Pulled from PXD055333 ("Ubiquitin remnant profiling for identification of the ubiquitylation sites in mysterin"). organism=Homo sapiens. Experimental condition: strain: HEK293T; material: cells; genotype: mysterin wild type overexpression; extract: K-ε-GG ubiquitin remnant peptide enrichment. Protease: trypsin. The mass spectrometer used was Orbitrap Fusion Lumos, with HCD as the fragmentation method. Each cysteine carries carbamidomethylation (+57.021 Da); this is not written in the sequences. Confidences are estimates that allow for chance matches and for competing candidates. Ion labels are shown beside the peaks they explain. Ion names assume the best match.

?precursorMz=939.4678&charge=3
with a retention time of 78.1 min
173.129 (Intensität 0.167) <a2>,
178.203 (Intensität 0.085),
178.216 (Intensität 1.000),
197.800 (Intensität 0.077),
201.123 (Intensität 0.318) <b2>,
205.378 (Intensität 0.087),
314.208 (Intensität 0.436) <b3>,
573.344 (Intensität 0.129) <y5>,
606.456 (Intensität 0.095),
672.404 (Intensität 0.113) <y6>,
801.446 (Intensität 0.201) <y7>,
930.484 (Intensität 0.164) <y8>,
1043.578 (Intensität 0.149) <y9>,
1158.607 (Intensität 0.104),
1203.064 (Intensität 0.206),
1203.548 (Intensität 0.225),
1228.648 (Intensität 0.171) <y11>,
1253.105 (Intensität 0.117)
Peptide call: SLLVSTDEGNENSK(+114.04)ANLEEVAEVVR - fairly high
Elemental formula: C116H194N34O47; Explained intensity: 48%; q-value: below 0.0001; Protein: 3'-5' exoribonuclease HELZ2 (HELZ2, Q9BYK8); Location: 2725-2749; Observed mass: 2815.382 Da; Stretches of unproven order: S1-L2, V4-K14, A15-N16, A21-R25